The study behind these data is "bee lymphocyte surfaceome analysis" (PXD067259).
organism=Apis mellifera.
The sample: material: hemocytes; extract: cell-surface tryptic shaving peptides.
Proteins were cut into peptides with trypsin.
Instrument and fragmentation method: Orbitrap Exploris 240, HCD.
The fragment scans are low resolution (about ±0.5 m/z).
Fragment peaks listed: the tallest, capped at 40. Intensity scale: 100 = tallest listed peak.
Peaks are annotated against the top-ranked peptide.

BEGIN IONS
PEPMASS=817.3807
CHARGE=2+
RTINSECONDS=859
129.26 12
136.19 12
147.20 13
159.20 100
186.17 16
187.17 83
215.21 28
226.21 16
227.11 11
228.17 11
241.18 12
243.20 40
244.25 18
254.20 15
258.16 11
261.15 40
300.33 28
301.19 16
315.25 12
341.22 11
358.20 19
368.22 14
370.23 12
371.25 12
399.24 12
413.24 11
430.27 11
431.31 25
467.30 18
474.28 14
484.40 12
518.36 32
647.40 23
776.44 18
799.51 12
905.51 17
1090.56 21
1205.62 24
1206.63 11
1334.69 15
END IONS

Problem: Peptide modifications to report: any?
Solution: None to report.

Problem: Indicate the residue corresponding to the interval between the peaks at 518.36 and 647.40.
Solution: Observed difference: 129.04. Matching residue: glutamate (E). Residue mass: 129.04.

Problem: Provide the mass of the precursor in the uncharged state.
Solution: Mass (neutral) 1632.747 Da, computed as (m/z − 1.00728) × 2.

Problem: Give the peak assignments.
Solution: 147.20: y1 +K, 261.15: y2 +N, 431.31: y4 +GI, 518.36: y5 +S, 647.40: y6 +E, 776.44: y7 +E, 905.51: y8 +E, 1090.56: y10 +GQ, 1205.62: y11 +D, 1334.69: y12 +E, 187.17: b2 +SV, 300.33: b3 +L, 129.26: y1-18, 243.20: y2-18, 413.24: y4-18, 159.20: a2, 1206.63: y11 M+1

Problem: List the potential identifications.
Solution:
* SVLEDGQEEESGINK - high

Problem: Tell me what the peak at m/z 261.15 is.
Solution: m/z 261.15 is labelled y2, which refers to the last 2 residues (NK), charge 1+.

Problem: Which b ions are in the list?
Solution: b2 and b3.